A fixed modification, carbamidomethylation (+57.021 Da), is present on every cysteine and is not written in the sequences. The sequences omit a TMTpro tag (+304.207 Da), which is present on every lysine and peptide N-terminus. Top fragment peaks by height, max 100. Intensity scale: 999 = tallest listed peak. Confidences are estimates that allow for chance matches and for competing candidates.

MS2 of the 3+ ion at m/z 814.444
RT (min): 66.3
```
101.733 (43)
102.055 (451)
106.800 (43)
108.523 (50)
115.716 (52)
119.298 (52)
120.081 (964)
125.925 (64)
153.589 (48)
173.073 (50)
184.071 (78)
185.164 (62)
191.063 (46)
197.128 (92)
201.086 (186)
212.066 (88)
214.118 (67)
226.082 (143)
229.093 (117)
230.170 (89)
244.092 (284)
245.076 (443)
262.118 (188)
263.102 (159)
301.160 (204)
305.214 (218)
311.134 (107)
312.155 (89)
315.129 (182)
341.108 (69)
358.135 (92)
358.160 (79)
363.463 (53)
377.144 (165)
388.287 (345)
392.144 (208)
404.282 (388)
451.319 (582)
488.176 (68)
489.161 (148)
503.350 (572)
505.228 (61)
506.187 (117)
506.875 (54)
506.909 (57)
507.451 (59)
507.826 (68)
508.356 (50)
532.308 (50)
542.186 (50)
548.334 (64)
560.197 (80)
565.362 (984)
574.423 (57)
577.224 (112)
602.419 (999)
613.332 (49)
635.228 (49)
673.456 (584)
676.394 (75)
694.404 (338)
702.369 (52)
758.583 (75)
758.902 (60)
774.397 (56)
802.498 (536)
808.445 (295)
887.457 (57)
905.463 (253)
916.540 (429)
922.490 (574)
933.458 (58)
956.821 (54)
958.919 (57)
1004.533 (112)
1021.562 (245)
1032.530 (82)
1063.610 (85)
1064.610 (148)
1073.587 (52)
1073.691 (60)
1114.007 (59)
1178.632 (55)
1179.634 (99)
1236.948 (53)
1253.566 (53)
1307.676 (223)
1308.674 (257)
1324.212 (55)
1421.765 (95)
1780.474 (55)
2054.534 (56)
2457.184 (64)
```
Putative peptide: VVVAENFDEIVNNENK
Confidence: confident, 99%
Alternative assignments: -
Chemical formula: C95[13C]14H175N23[15N]4O35
Bond coverage: 15 of 15
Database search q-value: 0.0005
Assigned peaks: {"Imm-E": 102.055, "Imm-F": 120.081, "internal AE": 201.086, "internal VN": 214.118, "internal EN-H2O": 226.082, "internal NN": 229.093, "internal EN": 244.092, "internal DE": 245.076, "internal NF": 262.118, "internal FD": 263.102, "tag ion": 305.214, "internal AEN": 315.129, "internal NNE": 358.135, "internal DEI": 358.160, "internal NFD": 377.144, "internal FDE": 392.144, "b1": 404.282, "y1": 451.319, "b2": 503.350, "internal FDEI": 505.228, "internal ENFD": 506.187, "y2-NH3": 548.334, "y2": 565.362, "a3": 574.423, "b3": 602.419, "b4": 673.456, "y3-H2O": 676.394, "y3": 694.404, "b5": 802.498, "y4": 808.445, "y5-NH3": 905.463, "b6": 916.540, "y5": 922.490, "y6-NH3": 1004.533, "y6": 1021.562, "b7": 1063.610, "b8": 1178.632, "b9": 1307.676, "b9 isotope": 1308.674}

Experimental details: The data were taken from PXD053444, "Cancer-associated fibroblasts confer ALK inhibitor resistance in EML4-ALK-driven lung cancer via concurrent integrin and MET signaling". Sample origin: Homo sapiens. Experimental condition: run type: fraction series; extract: whole proteome (no phospho-enrichment); tmt channels: vehicle (DMSO) or ALK inhibitor (AL1), monoculture or coculture with fibroblasts, 4 replicates each; fraction: 11. The enzyme used for digestion was trypsin. Mass spectrometer: Q Exactive. Fragmentation method: HCD.